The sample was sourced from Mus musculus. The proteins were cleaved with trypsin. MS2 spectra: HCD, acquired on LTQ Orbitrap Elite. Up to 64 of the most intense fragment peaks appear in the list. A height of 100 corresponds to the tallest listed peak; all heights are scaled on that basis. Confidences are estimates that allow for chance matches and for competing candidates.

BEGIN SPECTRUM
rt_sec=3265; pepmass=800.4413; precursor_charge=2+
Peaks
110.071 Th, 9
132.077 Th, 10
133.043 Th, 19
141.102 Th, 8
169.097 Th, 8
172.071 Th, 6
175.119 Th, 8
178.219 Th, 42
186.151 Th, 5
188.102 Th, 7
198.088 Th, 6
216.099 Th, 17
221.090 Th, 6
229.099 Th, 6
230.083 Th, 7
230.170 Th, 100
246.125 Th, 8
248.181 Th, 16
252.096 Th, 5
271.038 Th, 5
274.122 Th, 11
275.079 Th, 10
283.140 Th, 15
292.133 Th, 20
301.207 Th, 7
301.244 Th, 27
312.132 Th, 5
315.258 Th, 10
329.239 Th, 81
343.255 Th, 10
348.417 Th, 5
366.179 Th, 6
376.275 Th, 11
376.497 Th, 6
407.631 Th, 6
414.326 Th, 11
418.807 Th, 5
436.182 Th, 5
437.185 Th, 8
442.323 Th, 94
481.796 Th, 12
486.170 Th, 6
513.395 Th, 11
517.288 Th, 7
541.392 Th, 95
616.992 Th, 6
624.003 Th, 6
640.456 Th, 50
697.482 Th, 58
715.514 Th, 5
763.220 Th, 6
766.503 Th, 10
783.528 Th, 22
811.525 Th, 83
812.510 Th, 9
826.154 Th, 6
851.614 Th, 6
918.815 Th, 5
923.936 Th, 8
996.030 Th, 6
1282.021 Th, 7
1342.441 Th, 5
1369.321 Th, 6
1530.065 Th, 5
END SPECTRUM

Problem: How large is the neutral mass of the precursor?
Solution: 1598.868 Da, calculated as (m/z − 1.00728) × 2.

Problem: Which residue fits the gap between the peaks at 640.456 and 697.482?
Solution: For a gap of 57.026, the match is glycine (G), with residue mass 57.021.

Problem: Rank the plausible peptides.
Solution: (tmt)-VIVVGNPANTNC(cam)L - very strong

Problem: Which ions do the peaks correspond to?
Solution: 133.04 C(cam) immonium | 141.10 int(PA-CO) | 169.10 int(PA) | 172.07 int(GN) | 188.10 int(NT-CO) | 198.09 int(NT-H2O) | 216.10 int(NT) | 230.17 intact tag | 274.12 y2-H2O | 275.08 int(NC(cam)) | 283.14 int(NPA) | 292.13 y2 | 301.24 a1 | 329.24 b1 | 414.33 a2 | 442.32 b2 | 513.40 a3 | 541.39 b3 | 640.46 b4 | 697.48 b5 | 783.53 a6 | 811.53 b6

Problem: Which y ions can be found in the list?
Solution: y2.

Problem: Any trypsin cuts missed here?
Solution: Missed cleavages: none.

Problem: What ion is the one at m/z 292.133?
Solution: Peak m/z 292.133 -> y2: the last 2 residues (CL), charge 1+.